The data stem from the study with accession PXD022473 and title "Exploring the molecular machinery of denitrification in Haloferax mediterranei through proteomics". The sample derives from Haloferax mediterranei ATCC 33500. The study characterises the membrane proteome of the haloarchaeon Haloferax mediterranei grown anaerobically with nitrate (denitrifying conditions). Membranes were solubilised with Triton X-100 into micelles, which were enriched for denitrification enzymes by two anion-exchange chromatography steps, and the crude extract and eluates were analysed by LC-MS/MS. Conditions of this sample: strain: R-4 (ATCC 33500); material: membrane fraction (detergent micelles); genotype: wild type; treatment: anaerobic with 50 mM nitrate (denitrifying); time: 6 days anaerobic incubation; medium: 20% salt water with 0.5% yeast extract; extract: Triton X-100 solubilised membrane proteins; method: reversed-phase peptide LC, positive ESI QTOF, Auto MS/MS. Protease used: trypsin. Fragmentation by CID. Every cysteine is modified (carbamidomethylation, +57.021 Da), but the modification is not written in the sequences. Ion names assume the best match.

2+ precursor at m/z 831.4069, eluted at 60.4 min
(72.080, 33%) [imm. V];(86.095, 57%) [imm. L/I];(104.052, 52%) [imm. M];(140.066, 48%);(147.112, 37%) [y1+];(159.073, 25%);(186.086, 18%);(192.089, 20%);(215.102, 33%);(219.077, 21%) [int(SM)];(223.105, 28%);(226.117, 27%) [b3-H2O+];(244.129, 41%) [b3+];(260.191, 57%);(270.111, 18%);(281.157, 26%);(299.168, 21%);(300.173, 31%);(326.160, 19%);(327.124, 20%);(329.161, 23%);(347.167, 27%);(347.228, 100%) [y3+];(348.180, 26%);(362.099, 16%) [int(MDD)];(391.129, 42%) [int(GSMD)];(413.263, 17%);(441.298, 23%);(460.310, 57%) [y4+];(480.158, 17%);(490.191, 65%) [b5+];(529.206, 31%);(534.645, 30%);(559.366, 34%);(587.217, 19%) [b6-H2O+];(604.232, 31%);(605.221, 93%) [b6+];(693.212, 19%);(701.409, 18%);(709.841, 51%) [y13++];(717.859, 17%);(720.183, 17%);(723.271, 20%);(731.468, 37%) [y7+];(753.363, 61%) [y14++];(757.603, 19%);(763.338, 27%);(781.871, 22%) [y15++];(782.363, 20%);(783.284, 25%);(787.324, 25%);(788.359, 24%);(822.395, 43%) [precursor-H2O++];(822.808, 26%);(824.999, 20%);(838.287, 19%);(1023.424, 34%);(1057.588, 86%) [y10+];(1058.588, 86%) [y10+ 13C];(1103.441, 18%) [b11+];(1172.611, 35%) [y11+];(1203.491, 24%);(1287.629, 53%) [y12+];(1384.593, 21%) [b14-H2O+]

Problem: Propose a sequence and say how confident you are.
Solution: VGSMDDPNDTAVLSIK
ID confidence: 99%

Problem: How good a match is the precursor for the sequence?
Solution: The calculated value is m/z 831.4062, and the resulting error is +0.9 ppm.

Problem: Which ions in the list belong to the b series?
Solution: b3, b5, b6 and b11.

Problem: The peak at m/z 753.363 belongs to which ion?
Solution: mz=753.363; ion=y14++; description=the last 14 residues (SMDDPNDTAVLSIK), charge 2+